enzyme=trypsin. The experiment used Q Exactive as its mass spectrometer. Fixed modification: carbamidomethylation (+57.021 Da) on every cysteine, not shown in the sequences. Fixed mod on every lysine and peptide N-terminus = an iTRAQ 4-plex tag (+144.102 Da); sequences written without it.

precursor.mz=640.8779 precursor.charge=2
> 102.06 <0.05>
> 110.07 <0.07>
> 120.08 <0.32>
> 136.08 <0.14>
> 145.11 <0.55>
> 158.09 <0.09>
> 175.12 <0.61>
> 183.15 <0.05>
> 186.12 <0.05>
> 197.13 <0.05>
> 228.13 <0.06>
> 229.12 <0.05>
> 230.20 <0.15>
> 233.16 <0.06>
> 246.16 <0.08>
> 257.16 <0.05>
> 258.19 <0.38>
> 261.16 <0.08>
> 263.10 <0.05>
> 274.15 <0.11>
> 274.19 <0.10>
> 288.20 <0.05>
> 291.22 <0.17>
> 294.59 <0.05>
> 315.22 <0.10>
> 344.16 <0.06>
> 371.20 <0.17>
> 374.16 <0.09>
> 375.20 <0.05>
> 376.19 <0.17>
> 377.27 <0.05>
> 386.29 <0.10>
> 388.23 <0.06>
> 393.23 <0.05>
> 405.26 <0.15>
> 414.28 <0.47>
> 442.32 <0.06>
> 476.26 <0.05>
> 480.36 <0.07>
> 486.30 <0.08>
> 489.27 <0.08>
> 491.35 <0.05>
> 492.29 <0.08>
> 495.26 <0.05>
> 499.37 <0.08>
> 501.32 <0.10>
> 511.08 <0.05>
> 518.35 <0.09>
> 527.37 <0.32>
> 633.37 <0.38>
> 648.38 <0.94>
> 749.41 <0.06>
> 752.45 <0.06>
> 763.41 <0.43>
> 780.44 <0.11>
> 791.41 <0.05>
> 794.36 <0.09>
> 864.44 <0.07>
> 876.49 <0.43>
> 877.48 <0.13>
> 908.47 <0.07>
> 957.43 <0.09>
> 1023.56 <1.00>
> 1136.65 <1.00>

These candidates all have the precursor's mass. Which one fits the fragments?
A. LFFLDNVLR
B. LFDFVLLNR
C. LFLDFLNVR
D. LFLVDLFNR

Option C: LFLDFLNVR. Looking at matched b and y ions, we get 8 for A, 5 for B, 13 for C and 7 for D.

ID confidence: very strong
Fragment ions: 120.08 (imm. F); 145.11 (whole tag); 158.09 (y1-17); 175.12 (y1); 228.13 (int LN); 229.12 (int LD); 230.20 (a1); 233.16 (int FL-28); 257.16 (y2-17); 258.19 (b1); 261.16 (int FL); 263.10 (int DF); 274.19 (y2); 371.20 (y3-17); 375.20 (int FLN); 376.19 (int FLD); 377.27 (a2); 388.23 (y3); 405.26 (b2); 489.27 (int LDFL); 501.32 (y4); 518.35 (b3); 633.37 (b4); 648.38 (y5); 763.41 (y6); 780.44 (b5); 876.49 (y7); 1023.56 (y8)